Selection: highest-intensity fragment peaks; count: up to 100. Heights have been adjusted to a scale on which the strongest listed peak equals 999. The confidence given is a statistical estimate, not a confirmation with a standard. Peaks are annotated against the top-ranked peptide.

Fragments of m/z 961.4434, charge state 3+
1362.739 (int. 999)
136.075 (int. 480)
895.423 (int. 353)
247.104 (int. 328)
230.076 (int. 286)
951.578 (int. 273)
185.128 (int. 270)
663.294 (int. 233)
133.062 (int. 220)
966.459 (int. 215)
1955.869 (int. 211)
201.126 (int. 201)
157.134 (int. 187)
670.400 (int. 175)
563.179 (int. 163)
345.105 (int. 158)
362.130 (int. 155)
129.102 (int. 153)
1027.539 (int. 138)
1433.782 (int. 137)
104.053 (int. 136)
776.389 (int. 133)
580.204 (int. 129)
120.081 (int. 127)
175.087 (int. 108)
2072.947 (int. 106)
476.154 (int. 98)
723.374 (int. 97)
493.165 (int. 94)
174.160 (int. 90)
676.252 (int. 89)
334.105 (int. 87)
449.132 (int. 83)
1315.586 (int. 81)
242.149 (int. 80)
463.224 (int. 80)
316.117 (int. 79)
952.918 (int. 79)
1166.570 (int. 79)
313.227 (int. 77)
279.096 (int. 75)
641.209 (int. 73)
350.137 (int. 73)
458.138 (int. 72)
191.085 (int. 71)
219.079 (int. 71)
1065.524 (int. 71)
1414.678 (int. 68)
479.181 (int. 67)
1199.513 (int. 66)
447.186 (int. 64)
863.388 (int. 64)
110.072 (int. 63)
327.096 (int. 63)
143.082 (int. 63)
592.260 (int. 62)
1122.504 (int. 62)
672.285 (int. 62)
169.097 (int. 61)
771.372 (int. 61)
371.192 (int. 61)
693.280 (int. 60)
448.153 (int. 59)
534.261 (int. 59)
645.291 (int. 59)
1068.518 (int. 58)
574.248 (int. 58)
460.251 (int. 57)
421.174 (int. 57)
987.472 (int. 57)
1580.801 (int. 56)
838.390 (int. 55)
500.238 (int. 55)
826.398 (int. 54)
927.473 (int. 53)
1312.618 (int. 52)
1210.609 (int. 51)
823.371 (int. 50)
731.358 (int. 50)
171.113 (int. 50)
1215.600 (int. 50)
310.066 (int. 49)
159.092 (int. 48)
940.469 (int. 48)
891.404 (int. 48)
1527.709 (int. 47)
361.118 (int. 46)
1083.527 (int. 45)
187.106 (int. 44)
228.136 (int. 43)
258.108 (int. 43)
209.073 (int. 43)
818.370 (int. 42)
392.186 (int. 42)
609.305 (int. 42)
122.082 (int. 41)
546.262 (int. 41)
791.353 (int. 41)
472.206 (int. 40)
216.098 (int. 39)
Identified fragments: 133.062 (y1 +N) | 247.104 (y2 +N) | 362.130 (y3 +D) | 493.165 (y4 +M) | 580.204 (y5 +S) | 693.280 (y6 +L) | 185.128 (b2 +AL) | 463.224 (b4 +YD) | 534.261 (b5 +A) | 663.294 (b6 +E) | 776.389 (b7 +L) | 1122.504 (b10 +SQM) | 230.076 (y2-NH3) | 345.105 (y3-NH3) | 476.154 (y4-NH3) | 563.179 (y5-NH3) | 676.252 (y6-NH3) | 645.291 (b6-H2O) | 2072.947 (b19-H2O) | 157.134 (a2) | 334.105 (internal-SMD) | 350.137 (internal-YDA) | 361.118 (internal-MDN) | 448.153 (internal-SMDN) | 479.181 (internal-YDAE) | 104.053 (imm. M) | 110.072 (imm. H) | 136.075 (imm. Y)
Candidate: ALYDAELSQMQTHISDTSVVLSMDNN
Estimated probability: 0.90
Formula: C120H192N32O46S2
Explained intensity: 38%
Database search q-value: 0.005
Peptide ends: one end was not made by the enzyme
Residues whose order the peaks leave open: A1-L2, Y3-D4, S8-M10, Q11-V20

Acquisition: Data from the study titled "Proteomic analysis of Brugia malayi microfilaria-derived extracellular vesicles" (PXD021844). The specimen is from Brugia malayi. Extracellular vesicles released by Brugia malayi microfilariae during 24 h culture were purified and their protein cargo characterised by LC-MS/MS. Four EV preparations from independent microfilaria shipments were analysed as a descriptive inventory; there is no experimental comparison. Experimental condition: material: extracellular vesicles from microfilaria culture medium; time: microfilaria stage, 24 hours culture; medium: RPMI 1640 with glucose, glutamine, penicillin/streptomycin; extract: ExoQuick-TC ULTRA vesicle isolation. Digested with trypsin. Acquisition instrument: Q Exactive.